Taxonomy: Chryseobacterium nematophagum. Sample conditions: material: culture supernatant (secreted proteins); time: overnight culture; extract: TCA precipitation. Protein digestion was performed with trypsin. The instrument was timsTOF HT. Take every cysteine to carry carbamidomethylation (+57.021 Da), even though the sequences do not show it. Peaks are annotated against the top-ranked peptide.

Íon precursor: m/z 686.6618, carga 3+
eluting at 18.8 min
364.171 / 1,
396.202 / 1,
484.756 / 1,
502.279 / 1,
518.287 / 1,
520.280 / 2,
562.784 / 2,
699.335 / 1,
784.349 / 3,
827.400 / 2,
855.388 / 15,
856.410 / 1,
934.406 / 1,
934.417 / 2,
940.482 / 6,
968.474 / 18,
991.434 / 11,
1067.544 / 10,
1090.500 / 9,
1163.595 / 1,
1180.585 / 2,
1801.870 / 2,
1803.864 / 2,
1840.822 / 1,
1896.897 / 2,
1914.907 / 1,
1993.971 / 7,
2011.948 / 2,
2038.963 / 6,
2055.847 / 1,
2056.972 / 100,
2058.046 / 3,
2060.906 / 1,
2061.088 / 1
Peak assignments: 518.287 -> y5, 934.406 -> y9, 991.434 -> y10 +G, 1090.500 -> y11 +V, 364.171 -> b7^2, 784.349 -> b8 +G, 855.388 -> b9 +A, 968.474 -> b10 +I, 1067.544 -> b11 +V, 562.784 -> b12^2 +G, 1840.822 -> b19, 940.482 -> a10
Putative peptide: GRTM(+15.99)GHAGAIVGGDEDTAQAK
Est. probability: 90%
Monoisotopic mass: 2056.9596 Da
Precursor error: +1.9 ppm
Intensity explained: 36%
From protein: Succinate--CoA ligase [ADP-forming] subunit alpha (sucD, A0A3M7LBH3)
Protein positions: 243-263
Protein's organism: Chryseobacterium nematophagum
Order not shown by the fragments: G1-A7, G13-D16, T17-Q19, A20-K21